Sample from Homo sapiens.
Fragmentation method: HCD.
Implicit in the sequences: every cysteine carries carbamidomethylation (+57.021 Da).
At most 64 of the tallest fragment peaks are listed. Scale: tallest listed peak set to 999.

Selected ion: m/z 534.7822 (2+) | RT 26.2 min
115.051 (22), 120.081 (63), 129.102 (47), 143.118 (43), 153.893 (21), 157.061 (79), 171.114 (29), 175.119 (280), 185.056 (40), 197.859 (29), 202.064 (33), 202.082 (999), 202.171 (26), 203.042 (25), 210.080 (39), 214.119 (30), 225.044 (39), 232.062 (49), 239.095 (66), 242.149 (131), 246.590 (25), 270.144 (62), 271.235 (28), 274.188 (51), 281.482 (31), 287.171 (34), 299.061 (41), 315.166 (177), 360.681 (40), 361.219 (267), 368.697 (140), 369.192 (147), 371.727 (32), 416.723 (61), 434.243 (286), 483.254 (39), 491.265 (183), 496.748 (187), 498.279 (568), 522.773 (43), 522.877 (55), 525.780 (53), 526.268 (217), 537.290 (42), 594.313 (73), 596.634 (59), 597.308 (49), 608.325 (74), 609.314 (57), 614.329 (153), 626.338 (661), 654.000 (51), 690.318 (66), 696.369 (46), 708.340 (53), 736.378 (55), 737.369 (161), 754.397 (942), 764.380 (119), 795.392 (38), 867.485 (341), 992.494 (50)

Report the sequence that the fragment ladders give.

Precursor record: m/z 534.7822 | charge 2+ | neutral mass 1067.550 Da.

y series, reading in from the C-terminus, initial value water plus a proton (19.018):
y1 175.119: +156.101 = R
y2 274.188: +99.069 = V
y3 361.219: +87.031 = S
y4 498.279: +137.060 = H
y5 626.338: +128.059 = Q
y6 754.397: +128.059 = Q
y7 867.485: +113.088 = L/I
Beyond the last y ion, up to the whole peptide (MH+): 201.07 = tentatively N + S, order unknown

b ladder (N-terminus first), start = proton (1.007):
b2 202.082: +201.075 = tentatively N + S, order unknown
b3 315.166: +113.084 = L/I
b(n) 708.340: +393.174 = residues not identified by this step
From the final b ion to the whole peptide (MH+ minus water): 342.21 = residues not identified by this step

These steps get as far as [201.075 Da]LQQHSVR, leaving the gaps open. I and L are not distinguished.

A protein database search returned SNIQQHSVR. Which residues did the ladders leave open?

SN weighs 201.075, for the gap of 201.075.
The whole peptide comes to 1067.547 Da, against 1067.550 measured.

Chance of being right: 0.99
Marked peaks: {"202.08": "b_2", "754.40": "y_6", "626.34": "y_5", "498.28": "y_4", "867.49": "y_7", "434.24": "y_7++", "175.12": "y_1", "361.22": "y_3", "526.27": "parent-NH3++", "491.27": "y_8++", "315.17": "b_3", "737.37": "y_6-NH3", "369.19": "y_6-NH3++", "368.70": "y_6-H2O++", "242.15": "internal-IQ", "608.33": "y_5-H2O", "609.31": "y_5-NH3", "708.34": "b_6", "525.78": "parent-H2O++", "274.19": "y_2", "185.06": "b_2-NH3", "287.17": "a_3"}